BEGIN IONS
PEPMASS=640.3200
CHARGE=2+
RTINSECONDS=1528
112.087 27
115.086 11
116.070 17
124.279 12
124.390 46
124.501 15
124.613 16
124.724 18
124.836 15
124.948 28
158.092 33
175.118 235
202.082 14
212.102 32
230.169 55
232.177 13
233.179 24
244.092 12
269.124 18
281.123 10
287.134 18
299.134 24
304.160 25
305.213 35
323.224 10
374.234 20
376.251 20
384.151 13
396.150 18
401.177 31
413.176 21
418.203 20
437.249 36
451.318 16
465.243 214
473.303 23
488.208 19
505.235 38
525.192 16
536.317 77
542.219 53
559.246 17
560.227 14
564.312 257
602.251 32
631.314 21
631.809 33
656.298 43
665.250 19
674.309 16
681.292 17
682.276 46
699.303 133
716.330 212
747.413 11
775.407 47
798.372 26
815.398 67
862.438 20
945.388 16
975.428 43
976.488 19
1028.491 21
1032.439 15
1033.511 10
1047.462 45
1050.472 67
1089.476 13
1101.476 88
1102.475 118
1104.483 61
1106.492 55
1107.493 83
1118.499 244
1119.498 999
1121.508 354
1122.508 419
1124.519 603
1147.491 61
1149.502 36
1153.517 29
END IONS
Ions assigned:
y1 +R	175.12
y2 +E	304.16
y3 +N	418.20
y4 +S	505.24
y6 +PN	716.33
y7 +V	815.40
b1 +(tmtpro)-C(cam)	465.24
b2 +V	564.31
b4 +PN	775.41
b5 +S	862.44
b6 +N	976.49
y1-NH3	158.09
y2-NH3	287.13
y3-NH3	401.18
y4-NH3	488.21
y5-NH3	602.25
y6-NH3	699.30
y7-NH3	798.37
a1	437.25
a2	536.32
a4	747.41
precursor-H2O^2	631.31
precursor-NH3^2	631.81
int. PNS-H2O	281.12
int. PNS	299.13
int. PNSN	413.18
int. PNSNE	542.22
R-NH3 immonium	112.09
intact tag	305.21
Putative peptide: (tmtpro)-C(cam)VPNSNER
Reliability: very high, 99%
PTMs: a TMTpro tag on the N-terminus and carbamidomethylation on C1
Molecular formula: C45[13C]7H87N15[15N]2O18S
Mass error: -4.4 ppm
Explained intensity: 31%
Backbone bonds with an ion: 6 of 7
Neutral mass: 1278.625 Da

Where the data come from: The origin of the sample is Homo sapiens. enzyme=trypsin. Fragmentation was carried out by HCD, with Orbitrap Exploris 480 as the instrument.